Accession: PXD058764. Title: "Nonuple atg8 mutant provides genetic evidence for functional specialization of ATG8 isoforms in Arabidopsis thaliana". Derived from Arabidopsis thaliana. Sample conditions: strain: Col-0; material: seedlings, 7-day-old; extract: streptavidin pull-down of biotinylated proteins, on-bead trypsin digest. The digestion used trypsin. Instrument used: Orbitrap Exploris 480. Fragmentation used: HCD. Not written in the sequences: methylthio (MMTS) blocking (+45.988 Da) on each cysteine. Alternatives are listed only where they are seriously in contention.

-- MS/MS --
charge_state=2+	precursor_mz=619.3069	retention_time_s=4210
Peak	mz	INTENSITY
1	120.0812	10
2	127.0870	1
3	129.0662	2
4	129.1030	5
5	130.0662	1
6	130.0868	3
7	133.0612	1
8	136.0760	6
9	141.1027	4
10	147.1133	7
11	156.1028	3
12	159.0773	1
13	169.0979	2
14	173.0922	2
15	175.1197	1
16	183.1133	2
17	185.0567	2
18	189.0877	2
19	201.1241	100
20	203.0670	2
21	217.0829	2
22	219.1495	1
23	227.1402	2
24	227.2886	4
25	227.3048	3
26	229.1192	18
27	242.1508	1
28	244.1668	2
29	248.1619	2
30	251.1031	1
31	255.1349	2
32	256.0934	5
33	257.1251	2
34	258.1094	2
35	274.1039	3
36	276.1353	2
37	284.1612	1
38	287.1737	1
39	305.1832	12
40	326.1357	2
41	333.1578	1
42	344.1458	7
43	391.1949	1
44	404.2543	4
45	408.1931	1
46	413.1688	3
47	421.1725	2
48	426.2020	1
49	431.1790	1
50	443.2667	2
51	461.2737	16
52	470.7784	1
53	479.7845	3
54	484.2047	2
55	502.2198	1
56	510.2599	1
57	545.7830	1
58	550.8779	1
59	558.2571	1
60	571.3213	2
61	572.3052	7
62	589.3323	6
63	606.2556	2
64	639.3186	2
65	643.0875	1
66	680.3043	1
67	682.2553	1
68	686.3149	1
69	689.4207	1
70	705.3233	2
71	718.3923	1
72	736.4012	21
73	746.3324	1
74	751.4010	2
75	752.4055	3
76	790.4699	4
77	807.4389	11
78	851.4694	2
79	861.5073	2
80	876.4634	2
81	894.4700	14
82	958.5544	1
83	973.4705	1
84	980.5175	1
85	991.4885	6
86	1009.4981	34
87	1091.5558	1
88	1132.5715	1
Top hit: DIDSAFQGVGTK 99%
Formula: C53H84N14O20
Observed mass: 1236.599 Da
Stretches of unproven order: D1-I2
Matched peaks:
201.1241  a2
1009.4981  y10
736.4012  y7
229.1192  b2
461.2737  y5
894.4700  y9
305.1832  y3
807.4389  y8
120.0812  immonium F
344.1458  b3
147.1133  y1
572.3052  y6-NH3
991.4885  y10-H2O
589.3323  y6
129.1030  y1-H2O
256.0934  int. DSA-H2O
404.2543  y4
130.0868  y1-NH3
413.1688  b4-H2O
274.1039  int. DSA
571.3213  y6-H2O
276.1353  int. FQ
203.0670  int. DS
484.2047  b5-H2O
326.1357  b3-H2O
876.4634  y9-H2O
248.1619  y2
185.0567  int. DS-H2O
421.1725  int. DSAF
443.2667  y5-H2O
159.0773  int. SA
287.1737  y3-H2O
431.1790  b4
502.2198  b5
333.1578  int. FQG
718.3923  y7-H2O